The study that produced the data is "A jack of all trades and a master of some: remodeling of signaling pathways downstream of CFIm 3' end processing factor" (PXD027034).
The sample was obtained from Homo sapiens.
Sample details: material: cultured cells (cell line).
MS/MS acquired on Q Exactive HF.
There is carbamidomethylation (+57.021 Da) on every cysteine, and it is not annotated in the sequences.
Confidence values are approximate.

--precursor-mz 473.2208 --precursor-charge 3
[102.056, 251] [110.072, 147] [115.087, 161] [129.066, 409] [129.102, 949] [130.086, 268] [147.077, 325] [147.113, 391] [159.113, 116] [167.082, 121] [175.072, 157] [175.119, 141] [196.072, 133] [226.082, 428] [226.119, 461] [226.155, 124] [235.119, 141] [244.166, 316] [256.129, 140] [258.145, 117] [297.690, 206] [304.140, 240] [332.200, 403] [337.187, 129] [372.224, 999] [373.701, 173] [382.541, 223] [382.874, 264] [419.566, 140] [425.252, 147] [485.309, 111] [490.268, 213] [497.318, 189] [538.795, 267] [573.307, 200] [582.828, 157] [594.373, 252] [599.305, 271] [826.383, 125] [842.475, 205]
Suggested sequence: SSS(ph)PHDKNLPQK - secure
Calculated monoisotopic mass: 1416.6399 Da
Explained intensity: 43%
Cleavages seen: 7 of 11
Organism: Homo sapiens
Measured neutral mass: 1416.641 Da
Order not fixed by the main ion series: D6-N8, P10-Q11
Matched peaks:
ion	m/z
imm H	110.072
y1-H2O	129.102
y1-NH3	130.086
a2	147.077
y1	147.113
b2	175.072
y2-NH3	258.145
y3	372.224
y4	485.309
y8²⁺	490.268
y9²⁺	538.795
y10-H3PO4²⁺	573.307
y7	842.475